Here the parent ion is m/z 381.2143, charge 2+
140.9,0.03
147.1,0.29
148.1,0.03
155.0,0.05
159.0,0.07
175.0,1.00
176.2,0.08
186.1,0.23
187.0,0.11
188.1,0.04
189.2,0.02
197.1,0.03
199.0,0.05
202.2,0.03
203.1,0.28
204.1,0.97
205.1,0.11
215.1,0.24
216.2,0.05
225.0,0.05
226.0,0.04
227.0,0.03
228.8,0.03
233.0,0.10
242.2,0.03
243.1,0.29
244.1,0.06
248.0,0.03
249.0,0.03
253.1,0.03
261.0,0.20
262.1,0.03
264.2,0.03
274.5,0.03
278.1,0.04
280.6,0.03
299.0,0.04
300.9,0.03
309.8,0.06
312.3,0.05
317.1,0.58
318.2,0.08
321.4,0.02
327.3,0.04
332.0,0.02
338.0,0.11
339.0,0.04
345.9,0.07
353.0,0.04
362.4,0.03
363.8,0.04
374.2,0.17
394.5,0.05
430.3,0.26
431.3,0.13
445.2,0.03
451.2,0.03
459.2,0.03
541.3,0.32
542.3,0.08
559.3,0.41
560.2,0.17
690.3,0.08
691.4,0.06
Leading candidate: AMELLGK - 99%
Calculated monoisotopic mass: 760.4153 Da
Precursor mass error: -1.7 ppm
Source protein: ABC transporter, ATP-binding protein (HMPREF0389_01563, D6GTX3)
Position in protein: 133-139
Precursor neutral mass: 760.414 Da
Peak identities:
140.9,0.03 [unassigned]
147.1,0.29 [y(1)+]
148.1,0.03 [unassigned]
155.0,0.05 [unassigned]
159.0,0.07 [unassigned]
175.0,1.00 [a(2)+]
176.2,0.08 [unassigned]
186.1,0.23 [y(2)-H2O+]
187.0,0.11 [unassigned]
188.1,0.04 [unassigned]
189.2,0.02 [unassigned]
197.1,0.03 [unassigned]
199.0,0.05 [unassigned]
202.2,0.03 [unassigned]
203.1,0.28 [b(2)+]
204.1,0.97 [y(2)+]
205.1,0.11 [unassigned]
215.1,0.24 [unassigned]
216.2,0.05 [unassigned]
225.0,0.05 [unassigned]
226.0,0.04 [unassigned]
227.0,0.03 [unassigned]
228.8,0.03 [unassigned]
233.0,0.10 [unassigned]
242.2,0.03 [unassigned]
243.1,0.29 [unassigned]
244.1,0.06 [unassigned]
248.0,0.03 [unassigned]
249.0,0.03 [unassigned]
253.1,0.03 [unassigned]
261.0,0.20 [unassigned]
262.1,0.03 [unassigned]
264.2,0.03 [unassigned]
274.5,0.03 [unassigned]
278.1,0.04 [unassigned]
280.6,0.03 [unassigned]
299.0,0.04 [unassigned]
300.9,0.03 [unassigned]
309.8,0.06 [unassigned]
312.3,0.05 [unassigned]
317.1,0.58 [y(3)+]
318.2,0.08 [unassigned]
321.4,0.02 [unassigned]
327.3,0.04 [unassigned]
332.0,0.02 [b(3)+]
338.0,0.11 [unassigned]
339.0,0.04 [unassigned]
345.9,0.07 [unassigned]
353.0,0.04 [unassigned]
362.4,0.03 [unassigned]
363.8,0.04 [unassigned]
374.2,0.17 [unassigned]
394.5,0.05 [unassigned]
430.3,0.26 [y(4)+]
431.3,0.13 [unassigned]
445.2,0.03 [b(4)+]
451.2,0.03 [unassigned]
459.2,0.03 [unassigned]
541.3,0.32 [unassigned]
542.3,0.08 [unassigned]
559.3,0.41 [y(5)+]
560.2,0.17 [y(5)+ isotope]
690.3,0.08 [y(6)+]
691.4,0.06 [unassigned]

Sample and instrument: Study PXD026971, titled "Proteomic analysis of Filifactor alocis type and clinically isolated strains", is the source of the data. Origin (species): Filifactor alocis. Sample conditions: material: cells; medium: fastidious anaerobe agar; time: 3 days; extract: tryptic digest (PreOmics iST). Digestion of the proteins employed trypsin. Setup: Orbitrap Fusion, HCD. Fragment m/z values are accurate only to about 0.5.